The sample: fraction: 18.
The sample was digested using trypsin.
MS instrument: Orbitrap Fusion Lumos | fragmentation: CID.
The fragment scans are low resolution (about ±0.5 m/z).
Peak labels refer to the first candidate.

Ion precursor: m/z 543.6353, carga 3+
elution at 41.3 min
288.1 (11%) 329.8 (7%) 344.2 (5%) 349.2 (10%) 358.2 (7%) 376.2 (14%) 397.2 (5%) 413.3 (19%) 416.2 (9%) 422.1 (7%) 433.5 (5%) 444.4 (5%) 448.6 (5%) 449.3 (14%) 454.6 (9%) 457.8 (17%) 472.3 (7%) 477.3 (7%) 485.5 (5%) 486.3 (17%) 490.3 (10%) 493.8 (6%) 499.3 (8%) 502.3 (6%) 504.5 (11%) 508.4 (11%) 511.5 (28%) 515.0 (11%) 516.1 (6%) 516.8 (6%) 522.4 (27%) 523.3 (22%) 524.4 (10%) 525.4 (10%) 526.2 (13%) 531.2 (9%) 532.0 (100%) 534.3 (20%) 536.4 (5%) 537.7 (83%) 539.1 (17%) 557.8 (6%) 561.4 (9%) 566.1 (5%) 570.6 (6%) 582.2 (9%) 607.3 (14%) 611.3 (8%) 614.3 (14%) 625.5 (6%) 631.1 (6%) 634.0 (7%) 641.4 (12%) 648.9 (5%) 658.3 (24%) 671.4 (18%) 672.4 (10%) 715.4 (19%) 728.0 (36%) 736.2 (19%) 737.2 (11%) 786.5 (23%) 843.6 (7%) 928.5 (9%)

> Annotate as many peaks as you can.
y2 = 288.1 | y5^2+ = 329.8 | b6-H2O^2+ = 413.3 | y3 = 416.2 | a2 = 444.4 | y7^2+ = 457.8 | b2 = 472.3 | b7-H2O^2+ = 477.3 | b7^2+ = 486.3 | y8^2+ = 508.4 | b8-H2O^2+ = 534.3 | precursor-H2O^3+ = 537.7 | b9^2+ = 607.3 | b4 = 614.3 | y5 = 658.3 | b10^2+ = 671.4 | b5 = 715.4 | b11^2+ = 728.0 | y6 = 786.5

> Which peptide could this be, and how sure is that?
1. [+229.1629]-LEAATQQNQQLR 0.99

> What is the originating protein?
Golgin subfamily A member 2 (GOLGA2, Q08379), residues 675 to 686.

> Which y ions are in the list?
y2, y3, y5, y6, y7 and y8.

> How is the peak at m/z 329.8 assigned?
The annotation at m/z 329.8 is y5^2+, which stands for the last 5 residues (NQQLR), charge 2+.